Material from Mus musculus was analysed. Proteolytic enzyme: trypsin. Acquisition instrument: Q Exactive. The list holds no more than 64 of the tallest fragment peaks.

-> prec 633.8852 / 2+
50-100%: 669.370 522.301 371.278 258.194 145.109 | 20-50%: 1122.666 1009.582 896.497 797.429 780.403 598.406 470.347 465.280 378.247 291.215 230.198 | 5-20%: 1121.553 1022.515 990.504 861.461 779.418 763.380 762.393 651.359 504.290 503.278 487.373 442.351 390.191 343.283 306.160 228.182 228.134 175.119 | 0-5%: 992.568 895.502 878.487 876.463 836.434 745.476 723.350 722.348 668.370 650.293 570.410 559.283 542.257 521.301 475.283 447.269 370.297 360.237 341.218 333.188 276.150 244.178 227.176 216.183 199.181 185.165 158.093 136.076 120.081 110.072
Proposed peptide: [iTRAQ4plex]-LIVQFGSSK[iTRAQ4plex] (prob. 0.99)
Modified residues: an iTRAQ 4-plex tag on the N-terminus and an iTRAQ 4-plex tag on K9
Chemical formula: C53[13C]6H99N13[15N]2O15
Precursor error: -2.3 ppm
Share of listed intensity explained: 81%
Neutral mass: 1265.756 Da
Residues the ladder does not order: none
Annotation: b1 at 258.194, y5 at 669.370, whole tag at 145.109, b2 at 371.278, y4 at 522.301, y6-NH3 at 780.403, y1 at 291.215, y2 at 378.247, y7 at 896.497, b3 at 470.347, y6 at 797.429, a1 at 230.198, y3 at 465.280, b4 at 598.406, y8 at 1009.582, y6-H2O at 779.418, a3 at 442.351, a2 at 343.283, int. VQ at 228.134, y4-H2O at 504.290, y5-H2O at 651.359, y7-H2O at 878.487, y2-H2O at 360.237, a4 at 570.410, int. IVQ at 341.218, y3-H2O at 447.269, F immonium at 120.081, b5 at 745.476